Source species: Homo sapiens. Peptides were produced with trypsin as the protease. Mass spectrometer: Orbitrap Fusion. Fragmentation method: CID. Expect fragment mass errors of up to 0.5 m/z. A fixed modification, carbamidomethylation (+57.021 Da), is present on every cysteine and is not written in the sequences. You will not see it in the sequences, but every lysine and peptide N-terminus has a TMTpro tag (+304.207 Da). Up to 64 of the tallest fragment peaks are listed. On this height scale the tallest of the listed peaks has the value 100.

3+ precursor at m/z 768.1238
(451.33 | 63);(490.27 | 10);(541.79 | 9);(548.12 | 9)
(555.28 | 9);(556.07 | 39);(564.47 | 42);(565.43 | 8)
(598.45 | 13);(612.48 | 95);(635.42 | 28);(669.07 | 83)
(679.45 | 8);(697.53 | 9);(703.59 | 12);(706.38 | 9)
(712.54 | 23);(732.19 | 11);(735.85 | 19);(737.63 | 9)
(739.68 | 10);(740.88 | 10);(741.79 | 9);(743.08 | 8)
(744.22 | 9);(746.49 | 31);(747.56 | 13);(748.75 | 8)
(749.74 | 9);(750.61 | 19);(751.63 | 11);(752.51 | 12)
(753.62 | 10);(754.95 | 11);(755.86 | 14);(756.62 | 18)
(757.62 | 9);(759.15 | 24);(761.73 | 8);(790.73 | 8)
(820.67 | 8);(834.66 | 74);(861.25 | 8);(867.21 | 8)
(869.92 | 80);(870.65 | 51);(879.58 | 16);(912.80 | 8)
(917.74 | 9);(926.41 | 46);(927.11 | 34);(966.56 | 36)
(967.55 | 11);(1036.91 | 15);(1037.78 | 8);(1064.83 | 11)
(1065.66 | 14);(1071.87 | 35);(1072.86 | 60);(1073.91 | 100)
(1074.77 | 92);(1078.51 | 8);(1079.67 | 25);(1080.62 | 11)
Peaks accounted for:
- y_1, 451.33
- b_4^2+, 556.07
- y_2, 564.47
- y_2 isotope, 565.43
- b_5^2+, 612.48
- y_3, 635.42
- b_6^2+, 669.07
- b_7-H2O^2+, 703.59
- b_7^2+, 712.54
- b_1, 737.63
- b_9^2+, 834.66
- b_10^2+, 869.92
- y_5, 879.58
- b_11-H2O^2+, 917.74
- b_11^2+, 926.41
- y_6, 966.56
- y_6 isotope, 967.55
- y_7, 1079.67
- y_7 isotope, 1080.62
Best hit: KQNMILSDEAIK - high, 99%
Mods: only the fixed ones | Elemental formula: C83[13C]21H179N19[15N]6O29S | Calculated mass: 2301.3548 Da | Precursor mass error: -2.3 ppm | Share of listed intensity explained: 46% | Backbone bonds with an ion: 8 of 11 | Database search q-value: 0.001 | Organism: Homo sapiens | Precursor neutral mass: 2301.350 Da